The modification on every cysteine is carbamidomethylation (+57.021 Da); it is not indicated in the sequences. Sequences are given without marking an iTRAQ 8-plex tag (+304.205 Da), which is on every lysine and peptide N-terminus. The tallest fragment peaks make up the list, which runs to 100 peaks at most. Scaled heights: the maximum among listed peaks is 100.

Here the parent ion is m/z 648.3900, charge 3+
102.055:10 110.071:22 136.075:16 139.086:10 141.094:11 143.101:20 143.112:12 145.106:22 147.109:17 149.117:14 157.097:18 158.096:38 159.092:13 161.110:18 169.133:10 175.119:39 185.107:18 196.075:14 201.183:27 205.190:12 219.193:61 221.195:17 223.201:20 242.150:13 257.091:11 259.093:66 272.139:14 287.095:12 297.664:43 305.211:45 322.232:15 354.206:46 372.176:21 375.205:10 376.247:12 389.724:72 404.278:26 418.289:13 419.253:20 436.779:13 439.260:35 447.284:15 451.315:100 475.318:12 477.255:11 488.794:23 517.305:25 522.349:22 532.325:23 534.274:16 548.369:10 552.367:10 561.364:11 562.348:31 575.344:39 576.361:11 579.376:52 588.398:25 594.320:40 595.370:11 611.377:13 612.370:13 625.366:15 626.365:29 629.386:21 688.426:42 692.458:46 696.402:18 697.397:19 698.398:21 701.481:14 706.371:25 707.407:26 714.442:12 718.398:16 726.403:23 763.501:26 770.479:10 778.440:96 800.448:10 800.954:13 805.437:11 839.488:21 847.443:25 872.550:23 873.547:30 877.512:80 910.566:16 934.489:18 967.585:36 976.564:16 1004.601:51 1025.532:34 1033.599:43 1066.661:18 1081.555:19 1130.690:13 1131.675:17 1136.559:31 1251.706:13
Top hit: AAM[Oxidation]LAVVGFALQK
Probability correct: 99%
Formula: C75[13C]14H151N21[15N]2O22S | Theoretical neutral mass: 1942.1535 Da | Mass error: -2.7 ppm | Backbone bonds with an ion: 12 of 12 | Protein match: Uncharacterized protein (PTTT1_LOCUS32895, A0A8J9X8U2) | Protein positions: 97-109
Interpreted peaks: 451.315 -> y1+; 579.376 -> y2+; 692.458 -> y3+; 763.501 -> y4+; 910.566 -> y5+; 967.585 -> y6+; 1066.661 -> y7+; 376.247 -> b1+; 447.284 -> b2+; 594.320 -> b3+; 707.407 -> b4+; 778.440 -> b5+; 877.512 -> b6+; 976.564 -> b7+; 1033.599 -> b8+; 1251.706 -> b10+; 561.364 -> y2-H2O+; 562.348 -> y2-NH3+; 714.442 -> b5-CH4SO+; 305.211 -> whole tag

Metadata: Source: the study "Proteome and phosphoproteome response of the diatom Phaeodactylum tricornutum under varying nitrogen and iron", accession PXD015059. The material is from Phaeodactylum tricornutum. The sample: material: cells. The enzyme used for digestion was trypsin. Data acquired on LTQ Orbitrap Velos.